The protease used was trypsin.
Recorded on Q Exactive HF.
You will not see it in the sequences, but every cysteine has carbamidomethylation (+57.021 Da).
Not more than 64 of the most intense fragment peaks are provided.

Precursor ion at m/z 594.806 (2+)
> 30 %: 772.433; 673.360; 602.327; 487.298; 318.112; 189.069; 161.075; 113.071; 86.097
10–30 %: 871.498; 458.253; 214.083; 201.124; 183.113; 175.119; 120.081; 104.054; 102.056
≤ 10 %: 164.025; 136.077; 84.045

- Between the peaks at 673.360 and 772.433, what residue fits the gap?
  The observed gap, 99.073, agrees with the residue mass of valine (V), 99.068.

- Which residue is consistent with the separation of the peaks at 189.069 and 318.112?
  The gap comes to 129.043. The residue that fits is glutamate (E), residue mass 129.043.

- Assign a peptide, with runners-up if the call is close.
  GMEVVADAAGLR (confidence 0.99)

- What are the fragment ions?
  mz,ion
175.119,y1
487.298,y5
602.327,y6
673.360,y7
772.433,y8
871.498,y9
189.069,b2
318.112,b3
161.075,a2
84.045,E-18 immonium
86.097,L/I immonium
102.056,E immonium
104.054,M immonium